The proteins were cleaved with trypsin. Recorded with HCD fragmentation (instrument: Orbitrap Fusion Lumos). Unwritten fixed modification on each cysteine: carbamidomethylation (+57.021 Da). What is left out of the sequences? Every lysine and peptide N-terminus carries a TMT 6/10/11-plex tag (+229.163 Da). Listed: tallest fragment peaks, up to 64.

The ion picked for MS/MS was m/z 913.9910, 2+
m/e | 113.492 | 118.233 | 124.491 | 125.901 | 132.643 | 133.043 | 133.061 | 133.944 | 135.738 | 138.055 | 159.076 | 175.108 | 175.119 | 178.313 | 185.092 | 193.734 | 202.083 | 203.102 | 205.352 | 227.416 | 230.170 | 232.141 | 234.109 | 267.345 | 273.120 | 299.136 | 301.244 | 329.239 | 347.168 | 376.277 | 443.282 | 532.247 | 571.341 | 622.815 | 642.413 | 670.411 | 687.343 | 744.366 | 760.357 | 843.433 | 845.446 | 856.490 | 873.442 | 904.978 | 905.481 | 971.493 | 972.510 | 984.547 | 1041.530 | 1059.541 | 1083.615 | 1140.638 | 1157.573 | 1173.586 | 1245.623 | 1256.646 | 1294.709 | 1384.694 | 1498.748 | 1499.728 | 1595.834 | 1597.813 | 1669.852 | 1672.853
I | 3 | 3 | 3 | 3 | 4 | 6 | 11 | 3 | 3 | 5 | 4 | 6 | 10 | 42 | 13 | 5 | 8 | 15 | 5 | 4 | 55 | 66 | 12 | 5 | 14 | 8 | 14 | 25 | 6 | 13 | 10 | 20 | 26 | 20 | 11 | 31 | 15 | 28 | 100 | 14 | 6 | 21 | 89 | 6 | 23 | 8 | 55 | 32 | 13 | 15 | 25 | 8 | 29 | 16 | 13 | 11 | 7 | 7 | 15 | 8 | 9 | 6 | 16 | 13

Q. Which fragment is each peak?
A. [(175.119, "y1 +R"), (232.141, "y2 +G"), (347.168, "y3 +N[+0.9840]"), (687.343, "y7"), (744.366, "y8 +G"), (843.433, "y9 +V"), (971.493, "y10 +Q"), (1157.573, "y11 +W"), (1256.646, "y12 +V"), (1384.694, "y13 +Q"), (1498.748, "y14 +N"), (329.239, "b1 +V"), (443.282, "b2 +N"), (571.341, "b3 +Q"), (670.411, "b4 +V"), (856.490, "b5 +W"), (984.547, "b6 +Q"), (1083.615, "b7 +V"), (1140.638, "b8 +G"), (1294.709, "b10 +PG"), (1595.834, "b13 +VSN[+0.9840]"), (301.244, "a1"), (642.413, "a4"), (904.978, "prec-H2O 2+"), (905.481, "prec-NH3 2+"), (230.170, "whole tag")]

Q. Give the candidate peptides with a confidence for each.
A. VNQVWQVGPGVSN[+0.9840]GR - very high, 99%

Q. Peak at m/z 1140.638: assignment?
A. Ion: b8. m/z: 1140.638. Corresponds to the first 8 residues (VNQVWQVG), charge 1+.

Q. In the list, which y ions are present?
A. y1, y2, y3, y7, y8, y9, y10, y11, y12, y13 and y14.

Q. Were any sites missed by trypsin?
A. None were missed.

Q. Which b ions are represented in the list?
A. b1, b2, b3, b4, b5, b6, b7, b8, b10 and b13.